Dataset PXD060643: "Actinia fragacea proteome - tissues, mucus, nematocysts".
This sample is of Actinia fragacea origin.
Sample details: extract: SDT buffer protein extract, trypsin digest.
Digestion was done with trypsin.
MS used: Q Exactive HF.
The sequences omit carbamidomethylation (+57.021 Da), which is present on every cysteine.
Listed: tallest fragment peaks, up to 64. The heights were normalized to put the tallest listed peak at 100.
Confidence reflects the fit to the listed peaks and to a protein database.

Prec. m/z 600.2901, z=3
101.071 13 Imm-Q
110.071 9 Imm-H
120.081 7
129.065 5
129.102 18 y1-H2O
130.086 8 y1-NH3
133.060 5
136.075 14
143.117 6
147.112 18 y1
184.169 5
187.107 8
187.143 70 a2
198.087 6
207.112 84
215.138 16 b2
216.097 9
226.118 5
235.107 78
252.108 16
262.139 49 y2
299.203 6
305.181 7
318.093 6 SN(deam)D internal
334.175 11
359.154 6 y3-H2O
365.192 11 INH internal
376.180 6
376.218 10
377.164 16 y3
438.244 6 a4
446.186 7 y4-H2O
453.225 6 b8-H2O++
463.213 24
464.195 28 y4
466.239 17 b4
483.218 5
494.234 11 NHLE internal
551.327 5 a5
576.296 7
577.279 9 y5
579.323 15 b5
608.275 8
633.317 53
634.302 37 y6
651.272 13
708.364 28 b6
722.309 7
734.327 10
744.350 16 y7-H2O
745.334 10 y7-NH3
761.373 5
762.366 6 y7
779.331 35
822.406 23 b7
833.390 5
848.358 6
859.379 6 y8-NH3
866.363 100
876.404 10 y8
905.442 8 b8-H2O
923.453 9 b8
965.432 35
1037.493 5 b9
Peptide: TINHLENTNQGLSN(deam)DK (prob. 90%)
Elemental formula: C73H119N23O30; Mass error: -0.5 ppm; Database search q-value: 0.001; Protein: Major antigen-like (LOC116302485, A0A6P8ILG1); Residues: 2460-2475